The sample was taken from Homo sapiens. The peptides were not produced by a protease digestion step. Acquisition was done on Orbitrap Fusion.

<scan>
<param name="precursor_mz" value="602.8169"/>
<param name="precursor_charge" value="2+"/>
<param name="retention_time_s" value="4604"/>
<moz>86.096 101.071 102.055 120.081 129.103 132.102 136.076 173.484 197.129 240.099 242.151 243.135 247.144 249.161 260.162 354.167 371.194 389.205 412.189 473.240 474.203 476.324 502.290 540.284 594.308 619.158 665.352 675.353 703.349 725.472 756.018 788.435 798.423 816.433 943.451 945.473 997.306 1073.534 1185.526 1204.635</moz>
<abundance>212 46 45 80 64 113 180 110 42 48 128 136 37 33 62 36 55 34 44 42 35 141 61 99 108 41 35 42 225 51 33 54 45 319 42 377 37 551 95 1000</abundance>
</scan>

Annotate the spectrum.
| m/z | ion |
|---|---|
| 86.096 | immonium L/I |
| 101.071 | immonium Q |
| 102.055 | immonium E |
| 120.081 | immonium F |
| 132.102 | y1+ |
| 136.076 | immonium Y |
| 242.151 | y2-H2O+ |
| 243.135 | y2-NH3+ |
| 260.162 | y2+ |
| 371.194 | y3-H2O+ |
| 389.205 | y3+ |
| 412.189 | int. TFY |
| 473.240 | b7++ |
| 474.203 | int. FYY |
| 502.290 | y4+ |
| 540.284 | b4+ |
| 594.308 | parent-NH3++ |
| 665.352 | y5+ |
| 675.353 | a5+ |
| 703.349 | b5+ |
| 788.435 | a6+ |
| 798.423 | b6-H2O+ |
| 816.433 | b6+ |
| 945.473 | b7+ |
| 1073.534 | b8+ |
| 1204.635 | parent+ |

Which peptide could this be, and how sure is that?
  KTFYYLEQL (high)

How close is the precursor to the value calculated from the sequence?
A theoretical m/z of 602.8161 puts the error at +1.4 ppm.

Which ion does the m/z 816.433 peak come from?
The ion b6+ accounts for m/z 816.433: the first 6 residues (KTFYYL), charge 1+.

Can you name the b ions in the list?
b4, b5, b6, b7 and b8.

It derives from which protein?
60S ribosomal export protein NMD3 (NMD3, Q96D46), residues 167 to 175.